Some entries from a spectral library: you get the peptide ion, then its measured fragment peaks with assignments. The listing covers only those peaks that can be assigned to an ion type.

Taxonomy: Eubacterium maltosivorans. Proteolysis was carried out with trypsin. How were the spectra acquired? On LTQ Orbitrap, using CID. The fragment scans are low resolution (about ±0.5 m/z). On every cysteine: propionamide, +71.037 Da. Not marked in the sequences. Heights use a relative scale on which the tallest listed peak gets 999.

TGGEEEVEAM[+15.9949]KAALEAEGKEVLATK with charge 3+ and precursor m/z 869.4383
  1002.96|999 [y19++]
  816.67|727 [b16++ or y23+++]
  974.32|620 [b19++ or y9+]
  953.32|470 [y18++]
  845.49|412 [y8+]
  1144.51|200 [b22++]
  423.49|191 [y8++]
  846.65|149 [y8+ M+1]
  1174.52|146 [y11+]
  909.98|134 [b18++]
Chance of being right: 99%

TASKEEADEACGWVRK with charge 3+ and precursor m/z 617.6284
  560.39|999 [y14+++]
  839.88|955 [y14++]
  510.27|619 [y8++]
  732.31|525 [y12++]
  445.69|469 [y11+++ or y7++]
  645.25|415 [y5+]
  667.95|367 [y11++]
  796.60|363 [y13++]
  819.44|314 [y6+]
  603.14|301 [y10++]
  832.35|282 [b8+]
  402.34|257 [y3+]
  501.45|173 [y8-H2O++]
  588.39|165 [y4+]
  567.75|155 [y9++]
  410.47|144 [y6++]
  961.41|143 [b9+]
  852.81|140 [b15++]
  833.45|90 [b8+ M+1]
  658.82|67 [y11-H2O++]
Chance of being right: 99%